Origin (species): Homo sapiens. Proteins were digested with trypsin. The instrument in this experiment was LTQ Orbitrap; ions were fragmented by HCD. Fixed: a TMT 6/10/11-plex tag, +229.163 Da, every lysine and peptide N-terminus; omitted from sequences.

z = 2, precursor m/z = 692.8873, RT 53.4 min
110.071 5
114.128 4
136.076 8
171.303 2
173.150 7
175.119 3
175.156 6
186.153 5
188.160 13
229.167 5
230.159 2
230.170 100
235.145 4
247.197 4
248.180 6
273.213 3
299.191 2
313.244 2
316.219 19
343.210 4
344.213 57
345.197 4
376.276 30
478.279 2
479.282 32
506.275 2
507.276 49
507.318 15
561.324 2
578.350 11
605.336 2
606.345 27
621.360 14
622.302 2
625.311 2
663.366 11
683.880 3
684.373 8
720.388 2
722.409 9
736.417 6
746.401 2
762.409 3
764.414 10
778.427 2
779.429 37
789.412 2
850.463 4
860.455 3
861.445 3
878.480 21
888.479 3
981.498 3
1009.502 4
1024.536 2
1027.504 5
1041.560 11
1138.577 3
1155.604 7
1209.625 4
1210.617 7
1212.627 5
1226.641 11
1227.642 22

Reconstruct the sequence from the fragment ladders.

The precursor, m/z 692.8873 with charge state 2+, has neutral mass 1383.760 Da.

Stepping through the y ions from the C-terminus, beginning from water plus a proton (19.018):
y1 376.276: +357.258 = K(+229.16)
y2 507.318: +131.042 = M
y3 621.360: +114.042 = N
y4 722.409: +101.049 = T
y5 779.429: +57.020 = G
y7 1041.560: +262.131 = a gap, perhaps V + Y
What remains between the final y ion and the whole peptide (MH+)? 343.21 = N with the terminal +229.16

The b series is read from the N-terminus and starts from a proton (1.007):
b1 344.213: +343.206 = N with the terminal +229.16
b2 507.276: +163.063 = Y
b3 606.345: +99.069 = V
b4 663.366: +57.021 = G
b5 764.414: +101.048 = T
b7 1009.502: +245.088 = a gap, perhaps M + N
Last b -> MH+ - H2O (whole peptide): 357.25 = K(+229.16)

The peptide assignment is NYVGTNMK, for which the calculated mass is 1383.759 Da.

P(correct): 99%
Ions assigned: 230.170 (cleaved tag), 344.213 (b1), 507.276 (b2), 779.429 (y5), 479.282 (a2), 376.276 (y1), 606.345 (b3), 316.219 (a1), 507.318 (y2), 621.360 (y3), 663.366 (b4), 578.350 (a3), 1041.560 (y7), 764.414 (b5), 722.409 (y4), 684.373 (precursor-NH3 2+), 136.076 (imm. Y), 736.417 (a5), 1009.502 (b7), 981.498 (a7), 683.880 (precursor-H2O 2+), 860.455 (b6-H2O), 762.409 (y5-NH3), 1024.536 (y7-NH3), 746.401 (b5-H2O)